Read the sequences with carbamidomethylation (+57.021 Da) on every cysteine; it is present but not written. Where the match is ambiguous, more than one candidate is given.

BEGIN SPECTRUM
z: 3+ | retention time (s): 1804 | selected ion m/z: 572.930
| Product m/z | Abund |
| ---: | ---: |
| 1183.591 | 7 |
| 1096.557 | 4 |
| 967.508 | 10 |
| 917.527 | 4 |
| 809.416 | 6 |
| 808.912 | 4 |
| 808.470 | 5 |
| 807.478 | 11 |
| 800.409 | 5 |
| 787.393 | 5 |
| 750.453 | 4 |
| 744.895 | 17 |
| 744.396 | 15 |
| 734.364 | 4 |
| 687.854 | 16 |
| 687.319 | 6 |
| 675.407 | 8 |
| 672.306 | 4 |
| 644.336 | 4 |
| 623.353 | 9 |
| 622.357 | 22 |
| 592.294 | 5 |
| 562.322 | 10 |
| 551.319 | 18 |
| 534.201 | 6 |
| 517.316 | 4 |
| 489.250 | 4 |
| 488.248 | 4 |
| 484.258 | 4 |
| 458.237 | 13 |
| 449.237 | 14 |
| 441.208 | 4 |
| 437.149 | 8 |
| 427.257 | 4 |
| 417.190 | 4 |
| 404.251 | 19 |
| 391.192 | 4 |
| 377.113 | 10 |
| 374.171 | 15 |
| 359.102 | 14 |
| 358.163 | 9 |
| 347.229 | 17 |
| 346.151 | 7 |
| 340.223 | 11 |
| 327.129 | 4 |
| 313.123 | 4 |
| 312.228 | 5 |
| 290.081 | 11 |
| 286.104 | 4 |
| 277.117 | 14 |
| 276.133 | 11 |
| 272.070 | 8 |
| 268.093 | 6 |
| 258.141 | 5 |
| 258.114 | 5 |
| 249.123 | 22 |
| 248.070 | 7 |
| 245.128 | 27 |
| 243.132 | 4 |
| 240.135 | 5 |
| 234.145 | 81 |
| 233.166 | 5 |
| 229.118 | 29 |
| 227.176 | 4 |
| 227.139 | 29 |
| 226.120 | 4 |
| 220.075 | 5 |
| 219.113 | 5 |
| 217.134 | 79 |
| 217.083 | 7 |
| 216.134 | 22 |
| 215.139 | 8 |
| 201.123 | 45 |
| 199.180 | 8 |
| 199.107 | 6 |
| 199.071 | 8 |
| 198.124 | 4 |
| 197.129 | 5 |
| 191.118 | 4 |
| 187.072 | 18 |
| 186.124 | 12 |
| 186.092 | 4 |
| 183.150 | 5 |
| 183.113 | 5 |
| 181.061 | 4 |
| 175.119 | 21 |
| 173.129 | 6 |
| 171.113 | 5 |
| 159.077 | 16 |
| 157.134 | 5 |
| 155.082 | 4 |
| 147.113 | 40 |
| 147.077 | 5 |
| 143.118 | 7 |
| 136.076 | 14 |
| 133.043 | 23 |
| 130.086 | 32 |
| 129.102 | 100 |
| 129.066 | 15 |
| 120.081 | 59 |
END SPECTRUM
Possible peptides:
#1 PFECSECGKAFGLSK	high
Share of listed intensity explained: 51%
Observed mass: 1715.768 Da
Order not fixed by the main ion series: P1-F2
Fragment matches:
| m/z | ion |
|---|---|
| 120.081 | imm. F |
| 129.102 | y1-H2O |
| 130.086 | y1-NH3 |
| 133.043 | imm. C(cam) |
| 147.113 | y1 |
| 216.134 | y2-H2O |
| 217.134 | a2 |
| 234.145 | y2 |
| 245.128 | b2 |
| 276.133 | internal AFG |
| 347.229 | y3 |
| 359.102 | internal ECS-H2O |
| 374.171 | b3 |
| 377.113 | internal ECS |
| 404.251 | y4 |
| 417.190 | internal CGKA |
| 437.149 | internal FEC |
| 484.258 | y9^2+ |
| 534.201 | b4 |
| 551.319 | y5 |
| 592.294 | y11^2+ |
| 622.357 | y6 |
| 672.306 | y12^2+ |
| 750.453 | y7 |
| 807.478 | y8 |
| 967.508 | y9 |
| 1096.557 | y10 |

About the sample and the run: Conditions of this sample: run type: standard. Tandem mass spectra were obtained by HCD. Origin: chemical peptide synthesis.